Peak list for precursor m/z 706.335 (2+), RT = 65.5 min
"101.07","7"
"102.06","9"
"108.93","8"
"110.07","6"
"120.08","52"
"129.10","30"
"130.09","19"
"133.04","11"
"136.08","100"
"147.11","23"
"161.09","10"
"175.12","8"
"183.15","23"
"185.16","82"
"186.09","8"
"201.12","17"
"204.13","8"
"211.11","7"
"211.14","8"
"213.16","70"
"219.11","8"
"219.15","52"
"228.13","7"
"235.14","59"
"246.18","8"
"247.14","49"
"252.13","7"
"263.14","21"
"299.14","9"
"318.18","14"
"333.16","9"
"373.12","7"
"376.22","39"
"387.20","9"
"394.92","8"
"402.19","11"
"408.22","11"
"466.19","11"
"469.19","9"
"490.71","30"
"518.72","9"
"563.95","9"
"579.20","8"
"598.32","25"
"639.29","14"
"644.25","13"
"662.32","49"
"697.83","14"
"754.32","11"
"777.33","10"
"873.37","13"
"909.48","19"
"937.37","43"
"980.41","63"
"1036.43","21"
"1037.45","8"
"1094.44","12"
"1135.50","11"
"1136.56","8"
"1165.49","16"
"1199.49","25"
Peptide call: LVYVC(+57.02)DPVM(+15.99)GDK
How sure: 0.99
Mods: carbamidomethylation on C5 and oxidation on M9
Chemical formula: C61H98N14O20S2
Backbone bonds with an ion: 6 of 11
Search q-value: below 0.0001
Source protein: Pyridoxal kinase (Pdxk, Q8K183)
Protein positions: 108-119
Organism: Mus musculus
Neutral mass: 1410.655 Da
Labelled peaks:
- y1, 147.11
- y4, 466.19
- y6, 662.32
- y8, 937.37
- y8²⁺, 469.19
- y9, 1036.43
- y9²⁺, 518.72
- y10, 1199.49
- b2, 213.16
- b3, 376.22
- y1-H2O, 129.10
- y1-NH3, 130.09
- y4-CH4SO, 402.19
- y6-CH4SO, 598.32
- y8-CH4SO, 873.37
- y10-CH4SO, 1135.50
- a2, 185.16
- parent-NH3²⁺, 697.83
- int(C(+57.02)DP), 373.12
- immonium C(cam), 133.04
- immonium Y, 136.08

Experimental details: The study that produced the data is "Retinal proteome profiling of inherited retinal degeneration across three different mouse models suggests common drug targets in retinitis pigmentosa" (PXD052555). The sample was obtained from Mus musculus. Sample details: material: retina; genotype: wild type; health: healthy; time: postnatal day 38; setting: dark rearing to postnatal day 28, then cyclic light rearing for 9 days; sex: female. Digest: trypsin. These are HCD spectra acquired on Q Exactive.